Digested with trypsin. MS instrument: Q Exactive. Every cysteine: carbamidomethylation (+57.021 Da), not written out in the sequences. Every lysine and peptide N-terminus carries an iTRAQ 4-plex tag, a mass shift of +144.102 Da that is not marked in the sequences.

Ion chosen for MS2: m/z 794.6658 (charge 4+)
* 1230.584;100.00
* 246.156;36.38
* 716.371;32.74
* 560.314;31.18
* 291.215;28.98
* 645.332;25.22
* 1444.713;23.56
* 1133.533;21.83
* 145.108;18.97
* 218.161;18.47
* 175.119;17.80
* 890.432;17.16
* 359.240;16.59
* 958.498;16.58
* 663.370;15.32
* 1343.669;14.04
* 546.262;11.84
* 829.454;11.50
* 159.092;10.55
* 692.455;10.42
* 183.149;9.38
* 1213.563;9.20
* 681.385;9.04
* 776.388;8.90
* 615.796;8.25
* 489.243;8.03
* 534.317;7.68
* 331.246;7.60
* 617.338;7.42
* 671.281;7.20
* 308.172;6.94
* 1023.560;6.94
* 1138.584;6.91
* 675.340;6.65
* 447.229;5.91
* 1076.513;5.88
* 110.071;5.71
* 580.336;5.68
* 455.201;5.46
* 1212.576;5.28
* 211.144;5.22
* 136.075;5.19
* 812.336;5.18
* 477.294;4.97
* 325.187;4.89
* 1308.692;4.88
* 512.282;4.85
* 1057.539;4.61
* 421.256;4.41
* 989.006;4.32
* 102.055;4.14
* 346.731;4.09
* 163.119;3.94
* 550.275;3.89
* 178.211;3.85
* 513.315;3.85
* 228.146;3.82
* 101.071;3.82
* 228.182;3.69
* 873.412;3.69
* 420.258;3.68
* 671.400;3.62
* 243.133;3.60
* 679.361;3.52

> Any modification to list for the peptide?
Nope.

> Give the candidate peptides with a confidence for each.
TQDGVALEIQPLNSQEGLDSEDKEK
Probability correct: 0.99
Alternatives: none close

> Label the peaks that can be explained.
- 101.071: Imm-Q
- 102.055: Imm-E
- 145.108: cleaved tag
- 218.161: a1
- 246.156: b1
- 291.215: y1
- 325.187: PLN internal
- 346.731: y3 2+
- 420.258: y2
- 489.243: b3
- 512.282: y6 2+
- 546.262: b4
- 617.338: y8-H2O 2+
- 645.332: b5
- 692.455: y3
- 716.371: b6
- 829.454: b7
- 958.498: b8
- 989.006: y15 2+
- 1023.560: y6
- 1138.584: y7
- 1308.692: y9

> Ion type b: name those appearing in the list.
b1, b3, b4, b5, b6, b7 and b8.

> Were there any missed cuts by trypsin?
1 altogether: after K23.

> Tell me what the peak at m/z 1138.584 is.
mz=1138.584; ion=y7; description=the last 7 residues (DSEDKEK), charge 1+

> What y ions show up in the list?
y1, y2, y3, y6, y7, y9 and y15.